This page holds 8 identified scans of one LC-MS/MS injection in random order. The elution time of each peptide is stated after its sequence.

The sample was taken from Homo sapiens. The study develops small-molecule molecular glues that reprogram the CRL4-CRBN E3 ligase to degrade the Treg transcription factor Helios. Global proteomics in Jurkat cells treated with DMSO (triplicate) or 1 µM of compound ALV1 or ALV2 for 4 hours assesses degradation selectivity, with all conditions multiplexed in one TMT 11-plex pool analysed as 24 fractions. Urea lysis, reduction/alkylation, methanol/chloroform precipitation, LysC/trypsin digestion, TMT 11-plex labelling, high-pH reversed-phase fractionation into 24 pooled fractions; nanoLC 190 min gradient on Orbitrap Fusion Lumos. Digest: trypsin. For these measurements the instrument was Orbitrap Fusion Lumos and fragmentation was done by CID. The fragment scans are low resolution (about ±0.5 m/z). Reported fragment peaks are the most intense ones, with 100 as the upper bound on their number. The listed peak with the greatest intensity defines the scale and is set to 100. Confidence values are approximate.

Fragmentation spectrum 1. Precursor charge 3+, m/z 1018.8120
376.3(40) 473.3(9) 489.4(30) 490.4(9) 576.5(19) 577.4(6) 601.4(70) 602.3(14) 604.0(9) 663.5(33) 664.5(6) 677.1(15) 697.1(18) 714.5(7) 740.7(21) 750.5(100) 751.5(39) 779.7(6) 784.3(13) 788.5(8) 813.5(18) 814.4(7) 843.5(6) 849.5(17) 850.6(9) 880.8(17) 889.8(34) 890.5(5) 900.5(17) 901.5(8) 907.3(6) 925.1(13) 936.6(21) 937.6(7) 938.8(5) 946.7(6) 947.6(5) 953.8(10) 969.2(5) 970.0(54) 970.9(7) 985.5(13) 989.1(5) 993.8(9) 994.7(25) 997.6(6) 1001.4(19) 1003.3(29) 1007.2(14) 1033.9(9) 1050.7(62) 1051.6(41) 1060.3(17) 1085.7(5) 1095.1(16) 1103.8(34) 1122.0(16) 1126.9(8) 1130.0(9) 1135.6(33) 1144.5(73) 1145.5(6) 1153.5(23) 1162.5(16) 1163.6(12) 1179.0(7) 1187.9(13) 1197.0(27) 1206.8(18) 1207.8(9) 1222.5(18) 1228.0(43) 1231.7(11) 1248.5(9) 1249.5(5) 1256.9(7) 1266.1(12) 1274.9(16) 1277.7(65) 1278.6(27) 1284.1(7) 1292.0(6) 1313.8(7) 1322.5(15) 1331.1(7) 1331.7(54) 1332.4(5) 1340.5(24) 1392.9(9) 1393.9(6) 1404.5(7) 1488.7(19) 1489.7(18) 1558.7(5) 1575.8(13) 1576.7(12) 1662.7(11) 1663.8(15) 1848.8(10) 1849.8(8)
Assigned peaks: {"y1": 376.3, "y2": 489.4, "y3": 576.5, "y4": 663.5, "y5": 750.5, "y6": 849.5, "y7": 936.6, "y8": 1050.7, "y10": 1206.8, "y10^2": 604.0, "y12": 1392.9, "y12^2": 697.1, "y13^2": 740.7, "y14^2": 784.3, "y16^2": 889.8, "y20^2": 1122.0, "y21^2": 1179.0, "y22^2": 1228.0, "b2": 473.3, "b3": 601.4, "b5": 813.5, "b6": 900.5, "b8": 1162.5, "b9": 1277.7, "b11": 1488.7, "b12": 1575.8, "b12^2": 788.5, "b13": 1662.7, "b15": 1848.8, "b15^2": 925.1, "b16^2": 953.8, "b17^2": 1003.3, "b18^2": 1060.3, "b19^2": 1103.8, "b20^2": 1153.5, "b21^2": 1197.0, "b24^2": 1340.5, "b7-H2O": 997.6, "b12-NH3": 1558.7, "b24-H2O^2": 1331.1, "b8-H2O or b20-H2O^2": 1144.5, "y2+i": 490.4, "y3+i": 577.4, "b3+i": 602.3, "y4+i": 664.5, "y5+i": 751.5, "b5+i": 814.4, "y6+i": 850.6, "b6+i": 901.5, "y7+i": 937.6, "y8+i": 1051.6, "b8+i": 1163.6, "y10+i": 1207.8, "b9+i": 1278.6, "y12+i": 1393.9, "b11+i": 1489.7, "b12+i": 1576.7, "b15+i": 1849.8}
Proposed peptides:
  [+229.1629]-DQQPDSDM[+15.9949]DPNSSGEGVNSVSSSIK[+229.1629] (confidence 0.99)
tR = 56.9 min

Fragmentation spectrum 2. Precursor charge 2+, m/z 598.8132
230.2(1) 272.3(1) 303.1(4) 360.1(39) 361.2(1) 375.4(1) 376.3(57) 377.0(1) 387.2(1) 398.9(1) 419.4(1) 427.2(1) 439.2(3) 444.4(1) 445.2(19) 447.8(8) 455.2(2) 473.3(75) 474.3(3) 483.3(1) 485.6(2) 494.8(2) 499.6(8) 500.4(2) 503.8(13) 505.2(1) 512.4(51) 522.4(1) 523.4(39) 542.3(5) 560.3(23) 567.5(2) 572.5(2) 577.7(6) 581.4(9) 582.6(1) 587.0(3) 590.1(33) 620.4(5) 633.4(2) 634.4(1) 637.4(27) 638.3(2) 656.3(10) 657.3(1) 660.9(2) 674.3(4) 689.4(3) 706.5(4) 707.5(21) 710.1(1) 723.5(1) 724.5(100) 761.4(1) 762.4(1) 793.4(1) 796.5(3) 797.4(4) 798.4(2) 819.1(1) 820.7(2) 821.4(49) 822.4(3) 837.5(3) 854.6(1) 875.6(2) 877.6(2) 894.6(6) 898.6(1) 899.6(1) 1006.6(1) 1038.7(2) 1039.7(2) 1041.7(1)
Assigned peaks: {"y1": 376.3, "y2": 523.4, "y3": 637.4, "y4": 724.5, "y5": 837.5, "y6": 894.6, "y6^2": 447.8, "y7^2": 512.4, "b2": 303.1, "b3": 360.1, "b4": 473.3, "b5": 560.3, "b6": 674.3, "b7": 821.4, "y3-NH3": 620.4, "y4-H2O": 706.5, "y4-NH3": 707.5, "b5-H2O": 542.3, "b6-H2O": 656.3, "a4": 445.2, "y7-H2O^2 or y7-NH3^2": 503.8, "precursor-H2O^2": 590.1, "b3+i": 361.2, "b4+i": 474.3, "y3+i": 638.3, "b7+i": 822.4}
Proposed peptides:
  [+42.0106]-MEGISNFK[+229.1629] (confidence 0.99)
tR = 128.0 min

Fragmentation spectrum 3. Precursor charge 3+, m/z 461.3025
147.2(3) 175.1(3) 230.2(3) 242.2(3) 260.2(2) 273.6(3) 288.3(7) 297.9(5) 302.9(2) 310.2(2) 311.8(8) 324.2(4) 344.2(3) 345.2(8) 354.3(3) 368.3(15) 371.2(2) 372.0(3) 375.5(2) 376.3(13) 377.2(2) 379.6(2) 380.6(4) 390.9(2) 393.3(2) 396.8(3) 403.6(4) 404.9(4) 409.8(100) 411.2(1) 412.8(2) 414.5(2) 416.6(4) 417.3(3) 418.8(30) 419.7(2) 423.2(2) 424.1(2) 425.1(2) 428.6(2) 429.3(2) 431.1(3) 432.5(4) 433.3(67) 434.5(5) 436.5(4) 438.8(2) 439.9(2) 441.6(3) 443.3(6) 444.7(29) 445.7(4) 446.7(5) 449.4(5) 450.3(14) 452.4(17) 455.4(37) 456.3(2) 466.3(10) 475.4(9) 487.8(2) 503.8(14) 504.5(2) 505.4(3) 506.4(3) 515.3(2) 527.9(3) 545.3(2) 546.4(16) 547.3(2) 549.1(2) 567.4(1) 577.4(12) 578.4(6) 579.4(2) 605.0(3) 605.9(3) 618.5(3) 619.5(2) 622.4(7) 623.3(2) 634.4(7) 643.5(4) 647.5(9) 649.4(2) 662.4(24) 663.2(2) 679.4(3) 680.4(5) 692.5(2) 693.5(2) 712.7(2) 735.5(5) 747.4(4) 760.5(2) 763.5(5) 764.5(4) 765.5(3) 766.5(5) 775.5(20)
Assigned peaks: {"y1": 376.3, "y2": 433.3, "y3": 546.4, "y4": 647.5, "y4^2": 324.2, "b4": 622.4, "b5": 735.5, "b5^2": 368.3, "b6^2": 418.8, "b7^2": 475.4, "b8^2": 503.8, "b6-H2O^2": 409.8, "b7-H2O^2": 466.3, "precursor-H2O^3": 455.4, "y1+i": 377.2, "y2+i": 434.5, "y3+i": 547.3, "b4+i": 623.3}
Proposed peptides:
  [+229.1629]-AHAIITLGK[+229.1629] (confidence 0.98)
tR = 73.1 min

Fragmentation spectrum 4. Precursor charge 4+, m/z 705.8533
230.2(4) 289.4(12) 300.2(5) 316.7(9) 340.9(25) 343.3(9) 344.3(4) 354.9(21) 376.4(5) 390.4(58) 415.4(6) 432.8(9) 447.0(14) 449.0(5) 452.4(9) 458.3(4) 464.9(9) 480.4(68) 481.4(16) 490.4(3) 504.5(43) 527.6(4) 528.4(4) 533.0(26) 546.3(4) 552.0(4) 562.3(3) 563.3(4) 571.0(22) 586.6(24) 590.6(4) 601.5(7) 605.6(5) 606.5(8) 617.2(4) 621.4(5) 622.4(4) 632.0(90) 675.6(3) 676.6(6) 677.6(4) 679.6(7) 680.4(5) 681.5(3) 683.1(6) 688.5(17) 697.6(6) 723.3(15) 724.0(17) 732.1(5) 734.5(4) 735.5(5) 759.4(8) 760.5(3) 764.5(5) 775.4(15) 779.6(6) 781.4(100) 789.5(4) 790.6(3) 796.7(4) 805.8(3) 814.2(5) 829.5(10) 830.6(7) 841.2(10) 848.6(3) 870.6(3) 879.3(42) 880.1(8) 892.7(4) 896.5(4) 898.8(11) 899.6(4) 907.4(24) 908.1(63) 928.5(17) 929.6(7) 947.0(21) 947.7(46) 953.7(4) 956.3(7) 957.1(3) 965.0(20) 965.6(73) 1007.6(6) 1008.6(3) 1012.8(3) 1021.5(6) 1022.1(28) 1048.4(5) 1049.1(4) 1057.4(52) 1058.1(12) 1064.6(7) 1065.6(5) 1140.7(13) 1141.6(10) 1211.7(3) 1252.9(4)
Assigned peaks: {"y4": 546.3, "y6": 759.4, "y7": 896.5, "y9": 1140.7, "y9^2": 571.0, "y10": 1211.7, "y12^2": 723.3, "y15^2": 879.3, "y15^3": 586.6, "y16^2": 907.4, "y17^2": 965.0, "y18^2": 1021.5, "y19^2": 1057.4, "b1": 343.3, "b2": 480.4, "b3^2": 289.4, "b4^2": 354.9, "b5": 779.6, "b5^2": 390.4, "b6^2": 447.0, "b7": 1007.6, "b7^2": 504.5, "b8": 1064.6, "b8^2": 533.0, "b11^2": 688.5, "b14^2": 841.2, "a2": 452.4, "b2+i": 481.4, "y6+i": 760.5, "b7+i": 1008.6, "b8+i": 1065.6, "y9+i": 1141.6}
Proposed peptides:
  [+229.1629]-LHPMAIDGPVDSFAPFHNVNC[+57.0215]PR (confidence 0.99)
tR = 148.4 min

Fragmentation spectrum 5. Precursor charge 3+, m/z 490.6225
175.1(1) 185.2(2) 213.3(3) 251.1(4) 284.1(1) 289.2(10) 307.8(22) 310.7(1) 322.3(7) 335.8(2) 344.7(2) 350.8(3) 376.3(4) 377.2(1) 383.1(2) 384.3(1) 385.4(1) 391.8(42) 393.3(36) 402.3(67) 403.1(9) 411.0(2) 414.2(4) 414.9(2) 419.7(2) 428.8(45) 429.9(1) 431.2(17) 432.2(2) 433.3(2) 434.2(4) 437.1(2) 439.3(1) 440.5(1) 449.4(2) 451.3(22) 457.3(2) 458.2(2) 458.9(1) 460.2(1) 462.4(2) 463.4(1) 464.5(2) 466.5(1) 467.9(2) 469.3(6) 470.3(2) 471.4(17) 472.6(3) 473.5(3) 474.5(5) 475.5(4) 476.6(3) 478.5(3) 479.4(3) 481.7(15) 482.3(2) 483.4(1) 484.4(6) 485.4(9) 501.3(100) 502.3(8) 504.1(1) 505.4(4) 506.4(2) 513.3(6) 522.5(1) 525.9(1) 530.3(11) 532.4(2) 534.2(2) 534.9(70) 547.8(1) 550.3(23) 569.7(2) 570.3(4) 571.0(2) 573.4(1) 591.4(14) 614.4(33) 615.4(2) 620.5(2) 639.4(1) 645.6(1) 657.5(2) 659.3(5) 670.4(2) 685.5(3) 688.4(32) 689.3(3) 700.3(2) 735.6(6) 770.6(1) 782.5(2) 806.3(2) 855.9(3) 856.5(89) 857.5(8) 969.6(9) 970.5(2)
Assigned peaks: {"y2": 289.2, "y3": 402.3, "y4": 501.3, "y5": 614.4, "y5^2": 307.8, "y6": 685.5, "y7": 782.5, "y7^2": 391.8, "b4": 688.4, "b5^2": 393.3, "b6": 856.5, "b6^2": 428.8, "b7": 969.6, "b7^2": 485.4, "b8^2": 534.9, "b9^2": 591.4, "y3+i": 403.1, "y4+i": 502.3, "y5+i": 615.4, "b4+i": 689.3, "b6+i": 857.5, "b7+i": 970.5}
Proposed peptides:
  [+229.1629]-LETDPAIVINR (confidence 0.99)
tR = 100.4 min

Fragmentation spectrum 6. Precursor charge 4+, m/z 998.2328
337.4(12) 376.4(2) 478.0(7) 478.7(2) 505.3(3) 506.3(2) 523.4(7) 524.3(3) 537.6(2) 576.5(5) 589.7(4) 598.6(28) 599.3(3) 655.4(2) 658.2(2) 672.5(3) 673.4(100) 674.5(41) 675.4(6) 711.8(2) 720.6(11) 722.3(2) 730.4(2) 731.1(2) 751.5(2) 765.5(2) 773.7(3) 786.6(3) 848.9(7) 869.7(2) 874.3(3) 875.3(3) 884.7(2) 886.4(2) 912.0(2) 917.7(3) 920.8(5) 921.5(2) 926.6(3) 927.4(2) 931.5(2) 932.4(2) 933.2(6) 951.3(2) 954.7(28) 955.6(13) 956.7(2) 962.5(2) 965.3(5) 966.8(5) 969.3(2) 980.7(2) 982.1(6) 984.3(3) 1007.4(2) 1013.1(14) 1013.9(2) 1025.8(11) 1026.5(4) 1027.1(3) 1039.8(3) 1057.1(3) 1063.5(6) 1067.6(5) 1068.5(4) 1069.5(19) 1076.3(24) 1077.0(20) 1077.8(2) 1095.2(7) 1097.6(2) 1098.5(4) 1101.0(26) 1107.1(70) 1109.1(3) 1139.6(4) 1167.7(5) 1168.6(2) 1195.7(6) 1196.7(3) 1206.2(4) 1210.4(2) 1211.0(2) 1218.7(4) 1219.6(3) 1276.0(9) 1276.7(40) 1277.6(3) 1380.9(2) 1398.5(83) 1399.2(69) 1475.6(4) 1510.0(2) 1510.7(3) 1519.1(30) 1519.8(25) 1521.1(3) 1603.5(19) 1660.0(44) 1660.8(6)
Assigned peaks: {"y1": 376.4, "y2": 505.3, "y3": 576.5, "y4": 673.4, "y4^2": 337.4, "y5": 786.6, "y7": 954.7, "y9": 1098.5, "y10": 1195.7, "y10^2": 598.6, "y12^2": 720.6, "b4": 751.5, "b21^2": 1025.8, "b22^2": 1076.3, "b25^2": 1218.7, "b26^2": 1276.0, "b28^2": 1398.5, "b31^2": 1519.1, "y19-H2O^2": 1069.5, "y4+i": 674.5, "y7+i": 955.6, "y10+i": 1196.7}
Proposed peptides:
  [+229.1629]-DFC[+57.0215]VHGGAGGGAGSSGGSSSQTPSTDPFPGSPAIPAEK[+229.1629] (confidence 0.99)
tR = 126.6 min

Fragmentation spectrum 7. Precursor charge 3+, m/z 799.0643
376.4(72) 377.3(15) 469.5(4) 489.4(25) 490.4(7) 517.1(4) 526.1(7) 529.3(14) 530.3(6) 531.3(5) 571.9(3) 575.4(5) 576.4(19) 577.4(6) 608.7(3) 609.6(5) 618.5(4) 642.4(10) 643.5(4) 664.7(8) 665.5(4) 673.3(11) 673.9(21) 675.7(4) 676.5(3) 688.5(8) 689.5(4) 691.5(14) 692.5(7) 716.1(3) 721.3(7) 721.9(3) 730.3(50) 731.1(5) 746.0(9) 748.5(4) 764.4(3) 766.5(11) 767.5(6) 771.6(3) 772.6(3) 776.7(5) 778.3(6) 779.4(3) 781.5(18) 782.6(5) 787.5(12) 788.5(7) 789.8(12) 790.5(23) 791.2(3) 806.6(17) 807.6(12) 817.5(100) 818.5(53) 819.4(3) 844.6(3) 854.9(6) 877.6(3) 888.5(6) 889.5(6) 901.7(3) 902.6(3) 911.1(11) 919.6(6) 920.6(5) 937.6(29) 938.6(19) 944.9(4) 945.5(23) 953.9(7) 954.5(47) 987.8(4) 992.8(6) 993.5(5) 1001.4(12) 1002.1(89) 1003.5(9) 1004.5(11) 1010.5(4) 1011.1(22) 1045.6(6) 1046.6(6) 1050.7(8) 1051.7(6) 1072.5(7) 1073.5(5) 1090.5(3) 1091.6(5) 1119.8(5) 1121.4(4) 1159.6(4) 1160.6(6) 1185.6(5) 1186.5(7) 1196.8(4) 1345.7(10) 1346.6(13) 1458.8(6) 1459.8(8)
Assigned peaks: {"y1": 376.4, "y2": 489.4, "y3": 576.4, "y4": 691.5, "y5": 806.6, "y6": 937.6, "y7": 1050.7, "y14^2": 911.1, "b3": 575.4, "b4": 688.5, "b5": 817.5, "b7": 1045.6, "b8": 1159.6, "b10": 1345.7, "b10^2": 673.3, "b11": 1458.8, "b11^2": 730.3, "y6-H2O": 919.6, "y1+i": 377.3, "y2+i": 490.4, "y3+i": 577.4, "b4+i": 689.5, "y4+i": 692.5, "b5+i": 818.5, "y6+i": 938.6, "y7+i": 1051.7}
Proposed peptides:
  [+229.1629]-ESELEPMNGEIMDDSLK[+229.1629] (confidence 0.99)
tR = 146.2 min

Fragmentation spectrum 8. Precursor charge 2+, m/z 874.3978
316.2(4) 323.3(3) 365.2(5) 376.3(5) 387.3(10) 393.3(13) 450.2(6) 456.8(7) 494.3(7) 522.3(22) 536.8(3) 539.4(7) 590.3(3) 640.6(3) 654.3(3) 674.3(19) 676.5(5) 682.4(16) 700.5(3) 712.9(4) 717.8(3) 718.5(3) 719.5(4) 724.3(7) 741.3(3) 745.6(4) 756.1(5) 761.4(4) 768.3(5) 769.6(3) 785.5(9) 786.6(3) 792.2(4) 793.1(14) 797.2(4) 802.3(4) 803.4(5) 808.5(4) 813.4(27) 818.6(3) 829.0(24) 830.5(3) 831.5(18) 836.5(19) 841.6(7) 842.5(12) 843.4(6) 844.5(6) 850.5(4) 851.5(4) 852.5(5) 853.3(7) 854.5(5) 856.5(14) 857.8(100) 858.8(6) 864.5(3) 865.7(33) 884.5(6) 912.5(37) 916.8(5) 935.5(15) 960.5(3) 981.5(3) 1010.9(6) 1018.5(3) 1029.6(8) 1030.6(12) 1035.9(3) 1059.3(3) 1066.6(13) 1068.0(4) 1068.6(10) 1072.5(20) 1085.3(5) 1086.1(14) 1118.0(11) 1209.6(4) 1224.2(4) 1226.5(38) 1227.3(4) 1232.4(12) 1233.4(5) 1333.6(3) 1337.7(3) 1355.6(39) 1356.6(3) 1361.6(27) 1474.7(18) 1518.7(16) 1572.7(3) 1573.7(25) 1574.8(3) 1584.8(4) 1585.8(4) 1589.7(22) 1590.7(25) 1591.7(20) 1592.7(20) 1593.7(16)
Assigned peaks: {"y3": 387.3, "y5": 676.5, "y6": 836.5, "y7": 935.5, "y8": 1066.6, "y9": 1226.5, "y10": 1355.6, "b1": 393.3, "b2": 522.3, "b3": 682.4, "b4": 813.4, "b5": 912.5, "b6": 1072.5, "b7": 1232.4, "b8": 1361.6, "b9": 1474.7, "b10": 1573.7, "y9-NH3": 1209.6, "a1": 365.2, "a2": 494.3, "a3": 654.3, "a4": 785.5, "a5": 884.5, "precursor-H2O^2": 865.7, "b7+i": 1233.4, "y10+i": 1356.6, "b10+i": 1574.8}
Proposed peptides:
  [+229.1629]-YEC[+57.0215]MVC[+57.0215]C[+57.0215]ELVR (confidence 0.99)
tR = 101.4 min